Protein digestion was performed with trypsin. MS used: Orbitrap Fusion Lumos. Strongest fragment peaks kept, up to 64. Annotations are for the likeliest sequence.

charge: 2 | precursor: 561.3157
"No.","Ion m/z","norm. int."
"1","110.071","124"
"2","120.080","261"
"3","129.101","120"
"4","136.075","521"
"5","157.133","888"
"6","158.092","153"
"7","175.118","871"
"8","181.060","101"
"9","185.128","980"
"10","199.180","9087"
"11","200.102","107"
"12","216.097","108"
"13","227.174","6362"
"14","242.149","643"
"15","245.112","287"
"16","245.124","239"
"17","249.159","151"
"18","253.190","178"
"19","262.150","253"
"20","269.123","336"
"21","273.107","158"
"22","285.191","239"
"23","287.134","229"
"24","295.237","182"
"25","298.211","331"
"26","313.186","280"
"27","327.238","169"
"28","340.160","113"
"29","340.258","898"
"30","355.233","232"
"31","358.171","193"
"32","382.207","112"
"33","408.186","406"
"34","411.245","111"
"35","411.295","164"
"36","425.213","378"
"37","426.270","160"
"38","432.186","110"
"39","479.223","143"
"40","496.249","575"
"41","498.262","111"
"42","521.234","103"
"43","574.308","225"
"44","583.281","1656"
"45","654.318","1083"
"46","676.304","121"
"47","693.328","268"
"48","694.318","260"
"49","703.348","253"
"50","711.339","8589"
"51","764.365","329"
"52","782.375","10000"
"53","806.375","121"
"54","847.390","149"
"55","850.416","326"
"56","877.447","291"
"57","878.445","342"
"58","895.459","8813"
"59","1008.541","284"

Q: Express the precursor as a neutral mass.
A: Multiplying (m/z − 1.00728) by 2 gives a neutral mass of 1120.617 Da.

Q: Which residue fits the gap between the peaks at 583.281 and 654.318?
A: The peaks are 71.037 apart, matching alanine (A) with residue mass 71.037.

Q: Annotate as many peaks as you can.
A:
y1 +R	175.118
y2 +S	262.150
y3 +Y	425.213
y4 +A	496.249
y5 +S	583.281
y6 +A	654.318
y7 +G	711.339
y8 +A	782.375
y9 +I	895.459
y10 +I	1008.541
b2 +LI	227.174
b3 +I	340.258
b4 +A	411.295
y1-NH3	158.092
y2-NH3	245.124
y3-NH3	408.186
y4-NH3	479.223
y7-H2O	693.328
y7-NH3	694.318
y8-H2O	764.365
y9-H2O	877.447
a2	199.180
int. IA-CO	157.133
int. IA	185.128
int. AGA	200.102
int. GAS	216.097
int. IAG	242.149
int. AGAS	287.134
int. IIA	298.211
int. IAGA	313.186
int. IIAG	355.233
immonium Y	136.075

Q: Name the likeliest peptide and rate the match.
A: LIIAGASAYSR (confident, 99%)

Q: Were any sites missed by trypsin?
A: No site was missed.

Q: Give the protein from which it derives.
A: Serine hydroxymethyltransferase (glyA, A5FEF4), residues 162 to 172.